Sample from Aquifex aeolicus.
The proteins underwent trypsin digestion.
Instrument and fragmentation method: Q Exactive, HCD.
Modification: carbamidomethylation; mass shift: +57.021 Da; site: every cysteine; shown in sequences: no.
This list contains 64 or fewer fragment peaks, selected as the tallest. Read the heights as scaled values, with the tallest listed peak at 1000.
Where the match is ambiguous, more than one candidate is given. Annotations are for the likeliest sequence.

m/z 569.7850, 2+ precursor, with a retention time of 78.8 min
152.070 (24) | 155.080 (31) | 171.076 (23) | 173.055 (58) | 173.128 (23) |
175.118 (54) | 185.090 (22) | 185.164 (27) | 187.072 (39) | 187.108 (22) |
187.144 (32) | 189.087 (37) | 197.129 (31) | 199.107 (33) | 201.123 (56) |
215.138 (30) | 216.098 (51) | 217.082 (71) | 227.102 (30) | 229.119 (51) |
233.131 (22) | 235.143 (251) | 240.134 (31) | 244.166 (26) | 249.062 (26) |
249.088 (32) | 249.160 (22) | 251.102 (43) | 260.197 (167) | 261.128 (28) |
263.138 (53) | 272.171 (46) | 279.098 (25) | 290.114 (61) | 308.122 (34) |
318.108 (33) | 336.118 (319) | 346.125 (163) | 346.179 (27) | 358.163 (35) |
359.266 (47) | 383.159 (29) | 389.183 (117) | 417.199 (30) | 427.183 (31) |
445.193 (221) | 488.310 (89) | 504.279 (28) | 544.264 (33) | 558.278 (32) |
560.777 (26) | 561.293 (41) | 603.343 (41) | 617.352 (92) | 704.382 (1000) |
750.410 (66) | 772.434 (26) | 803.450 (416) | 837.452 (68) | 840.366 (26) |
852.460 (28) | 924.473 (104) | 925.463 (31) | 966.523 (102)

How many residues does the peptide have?
10 residues in total.

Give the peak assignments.
* 260.197 = y2
* 359.266 = y3
* 488.310 = y4
* 617.352 = y5
* 704.382 = y6
* 803.450 = y7
* 966.523 = y8
* 173.055 = b2
* 336.118 = b3
* 318.108 = b3-H2O
* 308.122 = a3
* 560.777 = parent-H2O(2+)
* 187.108 = int. VS
* 189.087 = int. SE-CO
* 201.123 = int. EV-CO
* 217.082 = int. SE
* 229.119 = int. EV
* 235.143 = int. YV-CO
* 251.102 = int. DY-CO
* 263.138 = int. YV
* 279.098 = int. DY
* 346.125 = int. SEE
* 358.163 = int. EEV
* 445.193 = int. VSEE

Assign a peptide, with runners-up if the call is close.
GDYVSEEVLK [secure, 99%]